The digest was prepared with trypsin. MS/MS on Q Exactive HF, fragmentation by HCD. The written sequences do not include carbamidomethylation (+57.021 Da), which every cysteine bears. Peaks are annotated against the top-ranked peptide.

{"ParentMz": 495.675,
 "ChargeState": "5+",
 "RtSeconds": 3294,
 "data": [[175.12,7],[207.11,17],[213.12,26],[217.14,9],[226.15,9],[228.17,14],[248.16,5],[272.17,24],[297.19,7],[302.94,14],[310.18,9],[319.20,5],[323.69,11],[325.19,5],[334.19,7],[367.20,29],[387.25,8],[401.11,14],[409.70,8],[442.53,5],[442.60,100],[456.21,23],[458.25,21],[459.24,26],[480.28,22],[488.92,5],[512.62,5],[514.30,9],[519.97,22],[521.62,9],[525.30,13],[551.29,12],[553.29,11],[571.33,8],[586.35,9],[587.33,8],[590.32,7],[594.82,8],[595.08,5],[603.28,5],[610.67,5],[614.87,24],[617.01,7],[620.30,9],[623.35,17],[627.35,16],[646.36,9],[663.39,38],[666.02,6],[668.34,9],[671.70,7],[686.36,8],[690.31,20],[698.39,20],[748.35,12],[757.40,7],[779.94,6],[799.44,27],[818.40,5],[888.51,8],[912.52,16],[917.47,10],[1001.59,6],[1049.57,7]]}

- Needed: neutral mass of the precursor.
  2473.339 Da, found by subtracting 1.00728 from the m/z and multiplying the difference by 5.

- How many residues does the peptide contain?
  The peptide has 22 residues.

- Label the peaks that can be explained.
  367.20 y3, 799.44 y7, 459.24 b8^2+, 456.21 int. PKDD, 519.97 y14^3+, 480.28 y4, 698.39 y6, 623.35 y11^2+, 912.52 y8, 627.35 y5, 228.17 b2, 525.30 y9^2+, 551.29 b10^2+, 917.47 b8, 521.62 b14^3+, 310.18 y2, 646.36 int. PSKPVH, 334.19 int. PVH, 671.70 y18^3+, 1049.57 y9, 297.19 b3-H2O

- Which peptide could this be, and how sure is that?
  VKSFPKDDPSKPVHLTAFLGYK
Posterior probability: 0.99
Close rivals: none